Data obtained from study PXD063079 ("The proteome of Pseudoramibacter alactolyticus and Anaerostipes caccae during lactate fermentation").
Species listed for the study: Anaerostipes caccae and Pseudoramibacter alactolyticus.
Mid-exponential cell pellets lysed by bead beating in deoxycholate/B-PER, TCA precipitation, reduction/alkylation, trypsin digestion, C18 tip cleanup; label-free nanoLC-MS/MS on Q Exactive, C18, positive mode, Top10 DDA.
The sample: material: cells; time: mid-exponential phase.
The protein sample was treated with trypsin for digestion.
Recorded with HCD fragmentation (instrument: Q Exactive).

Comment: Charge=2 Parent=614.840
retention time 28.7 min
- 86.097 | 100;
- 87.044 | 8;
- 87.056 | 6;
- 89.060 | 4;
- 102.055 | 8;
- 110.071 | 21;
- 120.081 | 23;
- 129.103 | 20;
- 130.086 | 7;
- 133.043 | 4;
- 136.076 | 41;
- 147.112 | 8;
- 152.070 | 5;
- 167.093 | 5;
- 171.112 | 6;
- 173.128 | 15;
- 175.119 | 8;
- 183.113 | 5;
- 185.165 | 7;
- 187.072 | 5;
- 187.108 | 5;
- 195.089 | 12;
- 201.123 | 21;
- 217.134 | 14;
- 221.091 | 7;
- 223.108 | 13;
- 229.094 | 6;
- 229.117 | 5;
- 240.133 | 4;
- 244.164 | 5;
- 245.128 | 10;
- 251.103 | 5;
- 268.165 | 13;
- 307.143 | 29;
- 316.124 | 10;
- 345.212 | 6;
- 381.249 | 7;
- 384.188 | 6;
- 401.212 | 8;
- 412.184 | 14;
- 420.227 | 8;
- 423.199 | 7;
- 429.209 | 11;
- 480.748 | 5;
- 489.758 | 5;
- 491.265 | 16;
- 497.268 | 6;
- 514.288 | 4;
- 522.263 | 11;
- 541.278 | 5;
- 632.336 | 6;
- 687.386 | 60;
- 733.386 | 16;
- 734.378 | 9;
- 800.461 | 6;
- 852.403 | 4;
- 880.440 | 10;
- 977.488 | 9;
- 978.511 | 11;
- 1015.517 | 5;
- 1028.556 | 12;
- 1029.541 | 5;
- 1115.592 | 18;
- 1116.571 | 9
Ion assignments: [(147.112, "y1 +K"), (307.143, "y2 +C[+57.0215]"), (420.227, "y3 +I"), (491.265, "y4 +A"), (687.386, "y6 +PV"), (1028.556, "y10"), (1115.592, "y11 +S"), (201.123, "b2 +IS"), (429.209, "b5 +GGN"), (129.103, "y1-H2O"), (130.086, "y1-NH3"), (183.113, "b2-H2O"), (240.133, "b3-H2O"), (412.184, "b5-NH3"), (173.128, "a2"), (401.212, "a5"), (171.112, "internal VA"), (229.094, "internal GGN"), (268.165, "internal PVA"), (316.124, "internal SGGN"), (381.249, "internal LPVA"), (541.278, "internal PVAIC[+57.0215]"), (86.097, "immonium L/I"), (87.056, "immonium N"), (133.043, "immonium C(cam)")]
Suggested sequence: ISGGNLPVAIC[+57.0215]K
Match confidence: confident, 99%
Modifications: carbamidomethylation on C11
Formula: C53H93N15O16S
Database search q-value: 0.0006
From protein: TIGR00266 family protein (HMP0721_0208, E6MDX5)
Taxon: Pseudoramibacter alactolyticus